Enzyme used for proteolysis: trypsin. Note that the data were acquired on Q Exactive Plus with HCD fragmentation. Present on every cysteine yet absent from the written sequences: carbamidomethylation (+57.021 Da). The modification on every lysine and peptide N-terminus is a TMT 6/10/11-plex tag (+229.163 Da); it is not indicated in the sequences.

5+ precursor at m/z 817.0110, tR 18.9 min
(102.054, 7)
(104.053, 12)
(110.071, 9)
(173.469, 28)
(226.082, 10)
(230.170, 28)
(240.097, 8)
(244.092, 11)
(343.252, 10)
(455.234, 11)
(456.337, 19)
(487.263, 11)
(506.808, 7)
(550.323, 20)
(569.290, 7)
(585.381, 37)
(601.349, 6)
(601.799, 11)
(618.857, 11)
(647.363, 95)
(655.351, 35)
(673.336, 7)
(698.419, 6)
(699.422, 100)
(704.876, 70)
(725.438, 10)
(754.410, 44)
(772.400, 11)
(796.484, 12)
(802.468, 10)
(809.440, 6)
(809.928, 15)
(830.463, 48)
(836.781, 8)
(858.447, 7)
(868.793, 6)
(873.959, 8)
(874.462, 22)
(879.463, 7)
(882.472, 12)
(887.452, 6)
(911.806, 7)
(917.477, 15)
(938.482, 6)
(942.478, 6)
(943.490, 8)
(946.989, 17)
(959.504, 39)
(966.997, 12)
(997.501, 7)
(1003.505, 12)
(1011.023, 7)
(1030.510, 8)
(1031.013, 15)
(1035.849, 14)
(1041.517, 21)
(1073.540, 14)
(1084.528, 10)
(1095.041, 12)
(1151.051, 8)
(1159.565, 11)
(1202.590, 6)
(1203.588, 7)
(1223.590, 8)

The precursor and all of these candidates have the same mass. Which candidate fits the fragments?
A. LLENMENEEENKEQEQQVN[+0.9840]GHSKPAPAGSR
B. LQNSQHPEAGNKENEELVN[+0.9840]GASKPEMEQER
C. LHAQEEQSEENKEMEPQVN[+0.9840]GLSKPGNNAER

A fits best. Ion types: b and y; matched: 28 for A, 1 for B and 1 for C.

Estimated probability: 0.98
Peak labels: 102.054: E immonium, 104.053: M immonium, 110.071: H immonium, 226.082: EN-H2O internal, 230.170: intact tag, 244.092: EN internal, 343.252: b1, 456.337: b2, 487.263: y5, 506.808: y8²⁺, 550.323: y9²⁺, 585.381: b3, 601.349: ENK internal, 618.857: y10²⁺, 647.363: y11²⁺, 655.351: y7, 699.422: b4, 704.876: y12²⁺, 754.410: y13²⁺, 802.468: a5, 809.440: y14-H2O²⁺, 809.928: y14-NH3²⁺, 830.463: b5, 873.959: y15-NH3²⁺, 874.462: y20³⁺, 882.472: y15²⁺, 917.477: y21³⁺, 938.482: y16-NH3²⁺, 942.478: b6-NH3, 946.989: y16²⁺, 959.504: b6, 1003.505: y23³⁺, 1011.023: y17²⁺, 1031.013: b13²⁺, 1041.517: y24³⁺, 1073.540: b7, 1084.528: y25³⁺, 1095.041: b14²⁺, 1151.051: b15-NH3²⁺, 1159.565: b15²⁺, 1202.590: b8, 1203.588: b8 iso1, 1223.590: b16²⁺